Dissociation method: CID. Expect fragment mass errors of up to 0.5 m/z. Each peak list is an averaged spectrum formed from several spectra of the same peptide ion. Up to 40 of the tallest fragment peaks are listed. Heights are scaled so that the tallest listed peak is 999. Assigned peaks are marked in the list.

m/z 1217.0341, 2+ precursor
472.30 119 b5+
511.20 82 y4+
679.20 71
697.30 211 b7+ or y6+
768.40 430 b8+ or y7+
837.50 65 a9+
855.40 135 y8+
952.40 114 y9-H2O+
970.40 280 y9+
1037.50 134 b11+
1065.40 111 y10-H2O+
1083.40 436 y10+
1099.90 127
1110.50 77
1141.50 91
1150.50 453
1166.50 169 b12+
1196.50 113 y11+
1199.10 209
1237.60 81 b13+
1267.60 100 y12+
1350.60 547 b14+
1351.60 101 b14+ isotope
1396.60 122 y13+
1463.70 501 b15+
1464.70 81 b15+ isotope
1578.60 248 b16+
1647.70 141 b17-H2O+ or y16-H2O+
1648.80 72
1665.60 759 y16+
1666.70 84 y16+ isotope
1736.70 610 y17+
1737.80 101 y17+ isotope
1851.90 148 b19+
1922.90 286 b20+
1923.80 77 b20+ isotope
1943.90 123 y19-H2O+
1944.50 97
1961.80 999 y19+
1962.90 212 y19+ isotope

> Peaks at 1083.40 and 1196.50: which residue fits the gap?
They sit 113.10 apart, and that matches leucine or isoleucine (L/I) (residue mass 113.08).

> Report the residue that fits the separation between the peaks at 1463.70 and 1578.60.
A difference of 114.90 is observed; it matches aspartate (D), residue mass 115.03.

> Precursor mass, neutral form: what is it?
Result 2432.054 Da; calc: (m/z − 1.00728) × 2.

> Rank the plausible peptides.
AAAEEPQAPTAEAILDSADAM[Oxidation]ETD - 0.99